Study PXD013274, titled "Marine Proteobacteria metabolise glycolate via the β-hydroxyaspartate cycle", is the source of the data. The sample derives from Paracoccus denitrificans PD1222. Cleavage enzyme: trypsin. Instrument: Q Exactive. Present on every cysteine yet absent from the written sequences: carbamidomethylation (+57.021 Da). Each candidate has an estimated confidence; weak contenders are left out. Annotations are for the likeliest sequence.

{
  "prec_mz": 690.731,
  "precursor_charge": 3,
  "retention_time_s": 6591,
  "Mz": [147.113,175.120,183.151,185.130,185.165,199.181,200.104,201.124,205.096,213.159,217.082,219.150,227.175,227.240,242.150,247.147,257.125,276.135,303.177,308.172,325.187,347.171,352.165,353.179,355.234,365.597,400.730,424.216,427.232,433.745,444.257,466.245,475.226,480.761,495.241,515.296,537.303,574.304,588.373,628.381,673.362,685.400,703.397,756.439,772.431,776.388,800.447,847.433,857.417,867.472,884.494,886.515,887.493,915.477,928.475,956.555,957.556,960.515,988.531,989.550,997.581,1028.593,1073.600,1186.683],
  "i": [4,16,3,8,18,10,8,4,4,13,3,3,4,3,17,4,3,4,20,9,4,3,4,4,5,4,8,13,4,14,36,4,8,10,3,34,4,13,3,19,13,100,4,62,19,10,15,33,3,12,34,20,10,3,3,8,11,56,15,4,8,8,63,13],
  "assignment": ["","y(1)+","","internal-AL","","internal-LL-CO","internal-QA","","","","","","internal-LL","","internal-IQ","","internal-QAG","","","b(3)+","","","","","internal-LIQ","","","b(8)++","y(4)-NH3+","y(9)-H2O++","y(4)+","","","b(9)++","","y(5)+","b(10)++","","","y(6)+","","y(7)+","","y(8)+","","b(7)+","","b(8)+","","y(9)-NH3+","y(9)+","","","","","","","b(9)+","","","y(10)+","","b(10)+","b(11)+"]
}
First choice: GLHPEIEALLIQAGIAPTAR
Chance of being right: 99%
Elemental formula: C93H156N26O27; Explained intensity: 68%; Backbone bonds with an ion: 12 of 19; Source protein: Ribosomal RNA small subunit methyltransferase A (rsmA, A1B0G4); Residues: 242-261; Measured neutral mass: 2069.171 Da
Probable co-eluting peptide: FGFAALVVVGDQR/2 at m/z 689.88, with 205.096: b(2)+; 303.177: y(2)+; 352.165: b(3)+; 475.226: y(4)+; 673.362: y(6)+; 772.431: y(7)+; 956.555: y(9)+